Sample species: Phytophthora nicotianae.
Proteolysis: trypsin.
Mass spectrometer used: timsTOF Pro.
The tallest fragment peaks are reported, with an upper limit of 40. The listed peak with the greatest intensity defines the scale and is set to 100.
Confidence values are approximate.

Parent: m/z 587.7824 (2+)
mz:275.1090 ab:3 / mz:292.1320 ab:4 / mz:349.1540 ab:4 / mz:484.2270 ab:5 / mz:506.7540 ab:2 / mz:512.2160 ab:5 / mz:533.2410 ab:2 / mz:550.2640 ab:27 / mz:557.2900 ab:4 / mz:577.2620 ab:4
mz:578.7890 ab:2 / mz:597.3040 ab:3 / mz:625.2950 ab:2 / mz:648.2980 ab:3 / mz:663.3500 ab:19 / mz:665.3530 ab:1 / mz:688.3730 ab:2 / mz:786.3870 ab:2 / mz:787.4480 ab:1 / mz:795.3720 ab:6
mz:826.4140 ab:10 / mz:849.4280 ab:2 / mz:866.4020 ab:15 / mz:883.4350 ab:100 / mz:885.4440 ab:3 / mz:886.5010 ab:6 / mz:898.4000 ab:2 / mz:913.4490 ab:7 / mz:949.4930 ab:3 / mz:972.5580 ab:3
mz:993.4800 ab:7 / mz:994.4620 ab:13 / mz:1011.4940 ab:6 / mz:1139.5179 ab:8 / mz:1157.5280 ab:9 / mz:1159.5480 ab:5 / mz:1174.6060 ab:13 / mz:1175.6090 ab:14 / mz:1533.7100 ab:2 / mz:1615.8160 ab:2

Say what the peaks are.
550.2640  y4
663.3500  y5 +L
826.4140  y6 +Y
883.4350  y7 +G
1011.4940  y8 +Q
292.1320  b2 +YQ
349.1540  b3 +G
512.2160  b4 +Y
625.2950  b5 +L
533.2410  y4-NH3
866.4020  y7-NH3
993.4800  y8-H2O
994.4620  y8-NH3
597.3040  a5

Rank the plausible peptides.
YQGYLPYDR, confident

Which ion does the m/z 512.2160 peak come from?
That peak, m/z 512.2160, is b4: the first 4 residues (YQGY), charge 1+.

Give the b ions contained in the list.
b2, b3, b4 and b5.

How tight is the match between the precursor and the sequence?
Compared with the calculated m/z (587.7800), the error amounts to +4.1 ppm.